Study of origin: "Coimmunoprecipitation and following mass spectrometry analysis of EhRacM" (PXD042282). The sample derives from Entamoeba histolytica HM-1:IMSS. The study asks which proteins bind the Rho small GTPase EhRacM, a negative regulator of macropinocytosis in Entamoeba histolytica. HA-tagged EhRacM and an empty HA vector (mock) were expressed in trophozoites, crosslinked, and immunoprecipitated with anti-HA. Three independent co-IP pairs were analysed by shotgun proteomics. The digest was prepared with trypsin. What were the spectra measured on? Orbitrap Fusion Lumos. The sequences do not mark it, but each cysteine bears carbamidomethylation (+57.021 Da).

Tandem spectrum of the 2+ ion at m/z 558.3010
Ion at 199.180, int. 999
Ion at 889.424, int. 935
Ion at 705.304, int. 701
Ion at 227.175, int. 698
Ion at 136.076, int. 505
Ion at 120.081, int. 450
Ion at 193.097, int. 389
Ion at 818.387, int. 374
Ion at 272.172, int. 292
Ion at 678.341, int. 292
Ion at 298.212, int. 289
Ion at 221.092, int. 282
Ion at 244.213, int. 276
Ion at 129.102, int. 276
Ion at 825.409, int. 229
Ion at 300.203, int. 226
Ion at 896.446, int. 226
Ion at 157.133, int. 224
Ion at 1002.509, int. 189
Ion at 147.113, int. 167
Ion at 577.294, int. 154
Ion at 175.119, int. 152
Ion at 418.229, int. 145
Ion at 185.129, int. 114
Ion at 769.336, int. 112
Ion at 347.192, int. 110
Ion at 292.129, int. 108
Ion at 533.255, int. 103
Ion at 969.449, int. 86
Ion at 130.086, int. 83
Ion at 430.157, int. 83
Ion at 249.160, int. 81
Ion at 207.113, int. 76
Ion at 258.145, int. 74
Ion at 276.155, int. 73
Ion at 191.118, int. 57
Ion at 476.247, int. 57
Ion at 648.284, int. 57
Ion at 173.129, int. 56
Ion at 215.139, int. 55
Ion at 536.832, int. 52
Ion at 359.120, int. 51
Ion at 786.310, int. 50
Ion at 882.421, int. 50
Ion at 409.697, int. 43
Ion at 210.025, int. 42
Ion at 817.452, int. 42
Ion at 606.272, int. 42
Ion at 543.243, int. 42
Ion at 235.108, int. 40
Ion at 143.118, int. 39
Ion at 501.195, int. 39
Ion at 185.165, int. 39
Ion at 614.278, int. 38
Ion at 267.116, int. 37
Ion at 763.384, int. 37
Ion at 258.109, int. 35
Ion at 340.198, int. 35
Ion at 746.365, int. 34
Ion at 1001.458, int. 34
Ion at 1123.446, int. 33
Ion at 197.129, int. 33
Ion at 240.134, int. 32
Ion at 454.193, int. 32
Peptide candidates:
1. ILAIGDDAAEK | near certain
PTMs: none
Chemical formula: C48H82N12O18
Intensity explained: 53%
Source protein: small monomeric GTPase (EHI_126310, C4LW15)
Position in protein: 6-16
Explained peaks: 129.102 is y1-H2O, 130.086 is y1-NH3, 147.113 is y1, 157.133 is LA-CO internal, 185.129 is LA internal, 199.180 is a2, 227.175 is b2, 258.109 is DAA internal, 258.145 is y2-H2O, 276.155 is y2, 298.212 is b3, 347.192 is y3, 359.120 is GDDA internal, 409.697 is y8 2+, 418.229 is y4, 533.255 is y5, 648.284 is y6, 705.304 is y7, 818.387 is y8, 889.424 is y9, 1002.509 is y10
Looks chimeric with: GYAFTTTAER (2+), giving 175.119 is y1, 221.092 is b2, 292.129 is b3, 476.247 is y4, 577.294 is y5, 678.341 is y6, 825.409 is y7, 896.446 is y8